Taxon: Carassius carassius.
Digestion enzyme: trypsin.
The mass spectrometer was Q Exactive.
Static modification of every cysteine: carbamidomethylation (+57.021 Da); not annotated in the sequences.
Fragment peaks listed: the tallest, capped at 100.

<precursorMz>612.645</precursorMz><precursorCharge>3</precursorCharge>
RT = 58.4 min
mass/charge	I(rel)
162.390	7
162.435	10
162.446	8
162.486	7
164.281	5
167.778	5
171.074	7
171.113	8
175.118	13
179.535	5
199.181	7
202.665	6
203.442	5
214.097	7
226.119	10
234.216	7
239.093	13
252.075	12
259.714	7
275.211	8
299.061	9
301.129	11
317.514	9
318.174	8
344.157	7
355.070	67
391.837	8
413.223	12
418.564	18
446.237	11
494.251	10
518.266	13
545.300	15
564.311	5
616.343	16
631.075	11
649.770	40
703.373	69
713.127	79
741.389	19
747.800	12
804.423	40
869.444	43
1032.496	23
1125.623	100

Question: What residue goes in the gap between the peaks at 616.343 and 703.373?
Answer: The residue matching the gap of 87.030 is serine (S), residue mass 87.032.

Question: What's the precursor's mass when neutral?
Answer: The neutral mass is 1834.913 Da, from (m/z − 1.00728) × 3.

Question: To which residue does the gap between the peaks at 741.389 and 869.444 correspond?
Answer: The observed gap, 128.055, agrees with the residue mass of glutamine (Q), 128.059.

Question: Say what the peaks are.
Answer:
- y7, 703.373
- b7, 869.444
- y8, 804.423
- b8, 1032.496
- b6, 741.389
- y6, 616.343
- y5, 545.300
- y4, 446.237
- y3, 318.174

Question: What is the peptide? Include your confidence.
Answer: IDNRLEQYTSAVQGNK [0.99]

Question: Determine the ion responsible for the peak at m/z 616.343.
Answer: The peak at m/z 616.343 is the ion y6, which here means the last 6 residues (AVQGNK), charge 1+.

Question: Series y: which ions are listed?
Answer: y3, y4, y5, y6, y7 and y8.